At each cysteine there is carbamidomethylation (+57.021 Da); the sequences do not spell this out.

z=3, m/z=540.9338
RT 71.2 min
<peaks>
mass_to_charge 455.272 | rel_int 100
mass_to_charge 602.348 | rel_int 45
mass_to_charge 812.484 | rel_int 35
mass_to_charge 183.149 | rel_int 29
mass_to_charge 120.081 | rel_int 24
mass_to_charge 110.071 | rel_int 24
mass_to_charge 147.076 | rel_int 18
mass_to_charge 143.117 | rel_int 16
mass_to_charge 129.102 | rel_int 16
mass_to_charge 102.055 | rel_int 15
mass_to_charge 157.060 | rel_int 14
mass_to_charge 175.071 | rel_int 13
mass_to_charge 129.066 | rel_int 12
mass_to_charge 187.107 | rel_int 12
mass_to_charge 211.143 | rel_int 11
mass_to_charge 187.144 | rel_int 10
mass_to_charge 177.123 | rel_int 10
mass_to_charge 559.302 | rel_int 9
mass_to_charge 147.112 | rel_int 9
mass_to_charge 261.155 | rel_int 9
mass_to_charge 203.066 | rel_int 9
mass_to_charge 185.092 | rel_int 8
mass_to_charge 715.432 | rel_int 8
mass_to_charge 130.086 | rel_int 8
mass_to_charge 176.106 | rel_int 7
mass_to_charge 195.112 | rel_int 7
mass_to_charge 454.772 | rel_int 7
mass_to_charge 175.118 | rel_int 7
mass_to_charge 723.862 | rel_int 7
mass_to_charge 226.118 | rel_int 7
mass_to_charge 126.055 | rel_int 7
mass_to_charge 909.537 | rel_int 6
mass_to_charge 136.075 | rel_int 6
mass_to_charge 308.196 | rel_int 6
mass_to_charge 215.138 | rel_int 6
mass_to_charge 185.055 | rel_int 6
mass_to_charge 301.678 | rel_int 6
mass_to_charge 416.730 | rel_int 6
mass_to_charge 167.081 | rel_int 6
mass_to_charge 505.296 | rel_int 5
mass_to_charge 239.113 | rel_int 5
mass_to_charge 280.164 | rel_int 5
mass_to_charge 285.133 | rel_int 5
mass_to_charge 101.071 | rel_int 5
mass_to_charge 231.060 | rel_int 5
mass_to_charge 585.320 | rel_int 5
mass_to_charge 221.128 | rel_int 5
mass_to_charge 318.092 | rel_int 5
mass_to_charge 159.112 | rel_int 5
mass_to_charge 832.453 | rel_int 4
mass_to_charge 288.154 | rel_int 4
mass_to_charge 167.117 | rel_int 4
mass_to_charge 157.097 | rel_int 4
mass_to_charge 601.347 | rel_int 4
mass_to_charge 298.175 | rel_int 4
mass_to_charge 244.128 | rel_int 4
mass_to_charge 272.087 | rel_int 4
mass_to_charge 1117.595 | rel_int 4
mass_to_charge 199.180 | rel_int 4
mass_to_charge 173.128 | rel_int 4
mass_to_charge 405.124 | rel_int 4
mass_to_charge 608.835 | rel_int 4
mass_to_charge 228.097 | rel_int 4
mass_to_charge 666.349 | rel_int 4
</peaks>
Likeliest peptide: SSDDVSSAFHTLINK (prob. 90%)
Precursor error: +0.3 ppm | Matched intensity: 26% | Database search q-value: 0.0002 | Protein match: 3-hydroxyacyl-CoA dehydrogenase type-2 (bma-ard-1.1, A0A0K0J8Z5) | Residues: 67-81 | Organism: Brugia malayi | Neutral mass: 1619.780 Da
Ions assigned:
110.071	Imm-H
120.081	Imm-F
129.102	y1-18
130.086	y1-17
147.076	a2
147.112	y1
157.060	b2-18
175.071	b2
244.128	y2-17
261.155	y2
272.087	b3-18
318.092	internal SDD
405.124	b4
559.302	y10^2
608.835	y11^2
666.349	y12^2
723.862	y13^2
1117.595	y10

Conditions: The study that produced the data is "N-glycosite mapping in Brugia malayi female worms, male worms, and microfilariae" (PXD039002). The sample under study is from Brugia malayi. Sample details: material: microfilariae; time: microfilariae; treatment: PNGase F deglycosylation in 18O water; extract: total tryptic peptides (no enrichment). Proteins were proteolysed with trypsin. For these measurements the instrument was Q Exactive and fragmentation was done by HCD.